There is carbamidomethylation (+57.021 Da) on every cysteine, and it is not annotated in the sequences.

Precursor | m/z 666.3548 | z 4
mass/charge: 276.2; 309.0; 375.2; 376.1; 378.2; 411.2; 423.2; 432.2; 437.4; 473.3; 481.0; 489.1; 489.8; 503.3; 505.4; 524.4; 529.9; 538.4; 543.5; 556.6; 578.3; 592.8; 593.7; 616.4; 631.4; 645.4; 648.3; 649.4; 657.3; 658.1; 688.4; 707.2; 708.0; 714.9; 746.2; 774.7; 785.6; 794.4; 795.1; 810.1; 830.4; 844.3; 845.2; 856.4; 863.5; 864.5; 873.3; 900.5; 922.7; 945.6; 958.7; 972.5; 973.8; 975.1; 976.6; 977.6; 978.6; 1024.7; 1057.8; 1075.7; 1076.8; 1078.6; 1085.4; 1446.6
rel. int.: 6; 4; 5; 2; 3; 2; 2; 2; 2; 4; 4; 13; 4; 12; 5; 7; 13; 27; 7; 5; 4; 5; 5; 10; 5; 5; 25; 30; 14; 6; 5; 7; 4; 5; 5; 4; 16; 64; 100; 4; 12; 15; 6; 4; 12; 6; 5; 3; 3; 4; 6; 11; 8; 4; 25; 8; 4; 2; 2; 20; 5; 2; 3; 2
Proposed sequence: LDDGTTLFLVPPSDFLTDVLQVTR (90%)
PTMs: none
Theoretical neutral mass: 2661.3901 Da
Share of listed intensity explained: 42%
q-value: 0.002
Interpreted peaks: y14++ at 794.4, b10++ at 538.4, b9 at 976.6, b10 at 1075.7, y14-H2O++ at 785.6, y15++ at 844.3, b9++ at 489.1, y7 at 830.4, b8 at 863.5, y4 at 503.3, y5 at 616.4, b9 iso1 at 977.6, y2 at 276.2, b8 iso1 at 864.5, b10 iso1 at 1076.8, y3 at 375.2, b15++ at 810.1, y16++ at 900.5, y3 iso1 at 376.1

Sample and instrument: Sampled organism(s): Arabidopsis thaliana. The digesting enzyme was trypsin. Mass spectrometer: LTQ Orbitrap Velos. Fragment m/z values are accurate only to about 0.5.